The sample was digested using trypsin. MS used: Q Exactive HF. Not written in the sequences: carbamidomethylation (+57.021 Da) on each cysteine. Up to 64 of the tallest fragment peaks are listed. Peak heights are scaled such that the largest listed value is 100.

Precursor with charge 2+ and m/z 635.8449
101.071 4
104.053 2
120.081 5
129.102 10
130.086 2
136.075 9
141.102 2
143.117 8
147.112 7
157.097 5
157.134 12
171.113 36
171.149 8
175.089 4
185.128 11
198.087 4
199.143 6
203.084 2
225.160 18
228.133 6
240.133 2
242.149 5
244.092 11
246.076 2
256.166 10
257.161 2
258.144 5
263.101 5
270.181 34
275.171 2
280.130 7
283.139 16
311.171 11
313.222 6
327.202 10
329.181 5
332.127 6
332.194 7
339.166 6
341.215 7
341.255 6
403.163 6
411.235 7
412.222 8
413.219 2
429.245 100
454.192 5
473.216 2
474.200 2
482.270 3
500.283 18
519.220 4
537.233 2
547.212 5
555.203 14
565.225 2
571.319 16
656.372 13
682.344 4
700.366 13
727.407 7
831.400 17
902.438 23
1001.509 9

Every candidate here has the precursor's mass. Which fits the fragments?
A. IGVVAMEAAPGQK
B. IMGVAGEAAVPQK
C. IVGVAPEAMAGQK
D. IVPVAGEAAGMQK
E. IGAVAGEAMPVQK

The answer is IGVVAMEAAPGQK, option A. Looking at matched b and y ions, we get 12 for A, 2 for B, 7 for C, 2 for D and 5 for E.

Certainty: 99%
Ion assignments: y4 429.245, b2 171.113, b3 270.181, y9 902.438, y5 500.283, y8 831.400, PGQ internal 283.139, b6 571.319, b7 700.366, y1-H2O 129.102, GVVA internal 327.202, GVV internal 256.166, y10 1001.509, a2 143.117, y4-NH3 412.222, VV-CO internal 171.149, y4-H2O 411.235, y1 147.112, y3 332.194, AME internal 332.127, AMEA internal 403.163, VV internal 199.143, y2-NH3 258.144, GV internal 157.097, AM-CO internal 175.089, imm(Q) 101.071, y7-H2O 682.344, imm(M) 104.053, y1-NH3 130.086, y2 275.171, AM internal 203.084, AAP internal 240.133, y2-H2O 257.161